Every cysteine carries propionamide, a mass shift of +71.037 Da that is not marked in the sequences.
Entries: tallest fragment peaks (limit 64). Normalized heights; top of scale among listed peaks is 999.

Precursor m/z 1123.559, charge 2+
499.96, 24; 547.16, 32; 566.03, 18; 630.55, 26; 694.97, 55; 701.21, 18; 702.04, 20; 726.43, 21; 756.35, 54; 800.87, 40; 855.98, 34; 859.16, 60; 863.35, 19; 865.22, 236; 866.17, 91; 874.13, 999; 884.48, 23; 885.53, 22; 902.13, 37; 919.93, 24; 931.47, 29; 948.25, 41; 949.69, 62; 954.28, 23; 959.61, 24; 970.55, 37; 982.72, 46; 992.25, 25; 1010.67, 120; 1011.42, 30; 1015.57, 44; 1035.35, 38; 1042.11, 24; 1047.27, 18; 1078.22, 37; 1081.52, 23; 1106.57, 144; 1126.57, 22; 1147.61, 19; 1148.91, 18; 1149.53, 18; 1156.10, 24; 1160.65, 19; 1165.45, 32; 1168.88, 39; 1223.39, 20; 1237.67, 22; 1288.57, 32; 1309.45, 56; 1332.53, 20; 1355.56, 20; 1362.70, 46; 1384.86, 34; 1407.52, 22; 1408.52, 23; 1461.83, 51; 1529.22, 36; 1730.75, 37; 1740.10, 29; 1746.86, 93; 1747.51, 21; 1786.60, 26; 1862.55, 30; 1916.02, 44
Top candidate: LISADPNGANKSSEECVEIAK, probability 90%
Modified residues: only the fixed ones
Calculated mass: 2245.0896 Da
Explained intensity: 47%
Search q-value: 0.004
From protein: Acetyl-CoA synthase subunit delta (CPZ25_018690, A0A4P9CEB2)
Location: 93-113
Protein's organism: Eubacterium maltosivorans
Order taken from the database: S3-A4, P6-K11, S12-E14, E15-K21
Assigned peaks: y16 = 1746.86 | y16++ = 874.13 | y17++ = 931.47 | y19++ = 1010.67 | b11 = 1081.52 | b14 = 1384.86 | y10-H2O = 1147.61 | y13-NH3 = 1461.83 | y16-H2O++ = 865.22 | b13-H2O = 1237.67

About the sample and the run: Organism of origin: Eubacterium maltosivorans. Cells harvested at late exponential phase; in-stage-tip preparation with DTT reduction, acrylamide alkylation, on-tip trypsin digestion on C18 membranes; nanoLC-MS/MS on an LTQ-Orbitrap XL. Sample conditions: material: cells; time: late exponential phase. The proteins were cleaved with trypsin. Fragmentation mode: CID. Fragment tolerance: 0.5 m/z.